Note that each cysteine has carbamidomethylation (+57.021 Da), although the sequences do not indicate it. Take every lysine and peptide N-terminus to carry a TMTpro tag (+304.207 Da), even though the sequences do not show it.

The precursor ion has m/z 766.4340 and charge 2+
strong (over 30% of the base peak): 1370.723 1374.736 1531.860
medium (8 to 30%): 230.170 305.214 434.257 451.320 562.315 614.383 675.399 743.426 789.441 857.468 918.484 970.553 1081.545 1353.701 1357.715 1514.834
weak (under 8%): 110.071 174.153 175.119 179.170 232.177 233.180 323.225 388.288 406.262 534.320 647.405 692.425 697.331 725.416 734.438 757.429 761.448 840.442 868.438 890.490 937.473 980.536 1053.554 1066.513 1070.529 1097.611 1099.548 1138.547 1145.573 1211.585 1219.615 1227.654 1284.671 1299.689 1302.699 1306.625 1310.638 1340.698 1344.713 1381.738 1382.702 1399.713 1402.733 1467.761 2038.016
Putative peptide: EQLNEYK
Confidence: fairly high, 95%
Other candidates: EQINEYK (very low, 5%)
Error: -0.3 ppm
Intensity explained: 51%
Bond coverage: 6 of 6
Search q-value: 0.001
Measured neutral mass: 1530.853 Da
Annotation (top candidate): 305.21 (cleaved tag), 406.26 (a1), 434.26 (b1), 451.32 (y1), 534.32 (a2), 562.32 (b2), 614.38 (y2), 647.41 (a3), 675.40 (b3), 725.42 (y3-H2O), 743.43 (y3), 757.43 (prec-H2O^2), 761.45 (a4), 789.44 (b4), 840.44 (y4-NH3), 857.47 (y4), 890.49 (a5), 918.48 (b5), 970.55 (y5), 1053.55 (a6), 1081.55 (b6), 1531.86 (prec)

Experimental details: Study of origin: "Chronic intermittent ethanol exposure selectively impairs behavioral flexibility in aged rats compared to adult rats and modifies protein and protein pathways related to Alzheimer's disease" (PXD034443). The sample originates from Rattus norvegicus. The sample: material: hippocampus; time: aged (70 weeks old at start); tmt mix: ethanol gavage and water gavage rats; fraction: 20. The enzyme used for digestion was trypsin. The spectra were recorded on Q Exactive HF.